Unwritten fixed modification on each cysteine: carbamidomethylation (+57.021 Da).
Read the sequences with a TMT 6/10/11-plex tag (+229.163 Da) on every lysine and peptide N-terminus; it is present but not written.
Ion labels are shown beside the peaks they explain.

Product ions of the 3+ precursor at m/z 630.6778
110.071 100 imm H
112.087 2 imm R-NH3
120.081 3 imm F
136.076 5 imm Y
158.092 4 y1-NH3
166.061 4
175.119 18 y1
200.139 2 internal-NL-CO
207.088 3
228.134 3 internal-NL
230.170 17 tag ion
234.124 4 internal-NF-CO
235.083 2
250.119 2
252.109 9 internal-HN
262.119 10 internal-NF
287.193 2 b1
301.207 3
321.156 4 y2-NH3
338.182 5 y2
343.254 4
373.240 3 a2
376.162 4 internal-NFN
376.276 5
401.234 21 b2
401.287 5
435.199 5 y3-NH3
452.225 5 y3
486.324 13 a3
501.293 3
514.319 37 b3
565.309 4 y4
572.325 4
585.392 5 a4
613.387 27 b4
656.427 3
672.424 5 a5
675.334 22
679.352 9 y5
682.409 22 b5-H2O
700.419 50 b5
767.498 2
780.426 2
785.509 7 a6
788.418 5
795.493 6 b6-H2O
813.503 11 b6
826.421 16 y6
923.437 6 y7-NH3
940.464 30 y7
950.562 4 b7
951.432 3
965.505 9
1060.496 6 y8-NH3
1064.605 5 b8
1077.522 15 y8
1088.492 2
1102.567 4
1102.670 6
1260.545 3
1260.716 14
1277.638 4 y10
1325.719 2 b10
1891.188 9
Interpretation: GNLVSIHNFNINYR - 99%
PTMs: only the fixed ones; Chemical formula: C82[13C]4H133N24[15N]O23; Backbone bonds with an ion: 13 of 13; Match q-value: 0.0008; From protein: Bone marrow proteoglycan (PRG2, P13727); Protein positions: 131-144; Species: Homo sapiens; Observed mass: 1889.012 Da; Residues whose order the peaks leave open: none

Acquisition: This sample is of Homo sapiens origin. The sample: material: esophageal biopsy; multiplexed: Barrett's esophagus, paired adjacent normal and non-Barrett's control biopsies. Proteins were subjected to digestion with trypsin. The peptides were measured on Q Exactive HF-X. Where isotope peaks gave a fragment's charge, it was converted to its singly charged m/z.